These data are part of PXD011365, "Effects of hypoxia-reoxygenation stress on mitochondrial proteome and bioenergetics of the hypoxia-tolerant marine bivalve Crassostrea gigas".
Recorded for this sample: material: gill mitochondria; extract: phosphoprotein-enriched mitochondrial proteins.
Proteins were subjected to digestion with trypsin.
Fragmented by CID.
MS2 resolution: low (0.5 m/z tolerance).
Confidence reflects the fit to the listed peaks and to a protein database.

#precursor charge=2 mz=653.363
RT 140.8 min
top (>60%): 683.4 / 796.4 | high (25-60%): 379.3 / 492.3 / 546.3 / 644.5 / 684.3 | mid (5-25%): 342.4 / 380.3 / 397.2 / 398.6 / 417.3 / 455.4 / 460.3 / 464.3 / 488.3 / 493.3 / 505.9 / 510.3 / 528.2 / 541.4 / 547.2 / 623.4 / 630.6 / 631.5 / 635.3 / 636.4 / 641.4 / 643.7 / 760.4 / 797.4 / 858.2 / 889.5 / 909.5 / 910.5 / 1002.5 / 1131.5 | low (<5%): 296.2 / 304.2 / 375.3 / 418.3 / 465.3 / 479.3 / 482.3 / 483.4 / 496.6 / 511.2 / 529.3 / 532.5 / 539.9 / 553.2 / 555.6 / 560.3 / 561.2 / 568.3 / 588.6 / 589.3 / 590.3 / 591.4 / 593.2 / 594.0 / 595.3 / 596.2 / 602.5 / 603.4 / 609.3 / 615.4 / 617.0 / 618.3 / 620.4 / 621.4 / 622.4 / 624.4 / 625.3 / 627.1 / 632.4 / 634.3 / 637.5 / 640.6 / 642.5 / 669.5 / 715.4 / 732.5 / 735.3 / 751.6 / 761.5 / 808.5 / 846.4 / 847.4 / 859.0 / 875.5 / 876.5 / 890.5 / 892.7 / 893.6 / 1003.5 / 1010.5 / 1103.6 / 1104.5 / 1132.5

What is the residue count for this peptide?
11 residues in total.

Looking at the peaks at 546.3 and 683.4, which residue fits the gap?
The step is 137.1; histidine (H) has residue mass 137.1 and matches it.

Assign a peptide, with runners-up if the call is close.
(pyro)-QIATLLHELER
Probability: 0.99

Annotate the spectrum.
304.2 y2, 417.3 y3, 546.3 y4, 683.4 y5, 796.4 y6, 909.5 y7, 455.4 y7 2+, 505.9 y8 2+, 541.4 y9 2+, 296.2 b3, 397.2 b4, 510.3 b5, 623.4 b6, 760.4 b7, 889.5 b8, 1002.5 b9, 1131.5 b10, 528.2 y4-H2O, 379.3 b4-H2O, 492.3 b5-H2O, 644.5 p-H2O 2+, 418.3 y3 isotope, 511.2 b5 isotope, 547.2 y4 isotope, 624.4 b6 isotope, 684.3 y5 isotope, 761.5 b7 isotope, 797.4 y6 isotope, 890.5 b8 isotope, 910.5 y7 isotope, 1003.5 b9 isotope, 1132.5 b10 isotope

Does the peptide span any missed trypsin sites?
Count: 0.

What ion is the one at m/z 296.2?
mz=296.2; ion=b3; description=the first 3 residues (QIA), charge 1+